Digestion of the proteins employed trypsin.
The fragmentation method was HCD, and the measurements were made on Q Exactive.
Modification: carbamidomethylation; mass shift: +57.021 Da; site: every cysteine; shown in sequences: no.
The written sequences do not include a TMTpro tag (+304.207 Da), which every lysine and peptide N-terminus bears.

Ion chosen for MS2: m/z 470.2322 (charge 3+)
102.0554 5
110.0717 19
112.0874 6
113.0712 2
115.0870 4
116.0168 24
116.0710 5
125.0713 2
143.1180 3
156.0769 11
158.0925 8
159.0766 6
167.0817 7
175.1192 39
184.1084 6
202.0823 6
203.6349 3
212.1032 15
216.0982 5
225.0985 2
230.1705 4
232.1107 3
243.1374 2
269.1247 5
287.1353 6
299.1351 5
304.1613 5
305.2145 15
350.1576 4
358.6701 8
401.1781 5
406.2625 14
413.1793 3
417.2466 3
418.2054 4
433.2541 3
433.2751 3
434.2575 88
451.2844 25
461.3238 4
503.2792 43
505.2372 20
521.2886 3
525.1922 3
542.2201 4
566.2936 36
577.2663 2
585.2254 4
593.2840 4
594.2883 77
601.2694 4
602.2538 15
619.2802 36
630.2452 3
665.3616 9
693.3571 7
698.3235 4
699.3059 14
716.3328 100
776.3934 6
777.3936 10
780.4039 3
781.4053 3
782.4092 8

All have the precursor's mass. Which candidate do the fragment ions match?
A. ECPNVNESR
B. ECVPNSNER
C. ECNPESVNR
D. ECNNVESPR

It's B: ECVPNSNER.

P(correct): 0.99
Peak annotations: E immonium at 102.0554; R-NH3 immonium at 112.0874; y(1)-NH3 at 158.0925; y(1) at 175.1192; int(PN-CO) at 184.1084; int(NS) at 202.0823; int(PN) at 212.1032; y(2)-NH3 at 287.1353; int(PNS) at 299.1351; y(2) at 304.1613; whole tag at 305.2145; y(6)-NH3++ at 350.1576; y(6)++ at 358.6701; y(3)-NH3 at 401.1781; a(1) at 406.2625; int(PNSN) at 413.1793; y(3) at 418.2054; b(1) at 434.2575; y(4) at 505.2372; int(PNSNE) at 542.2201; a(2) at 566.2936; b(2) at 594.2883; y(5)-H2O at 601.2694; y(5)-NH3 at 602.2538; y(5) at 619.2802; a(3) at 665.3616; b(3) at 693.3571; y(6)-H2O at 698.3235; y(6)-NH3 at 699.3059; y(6) at 716.3328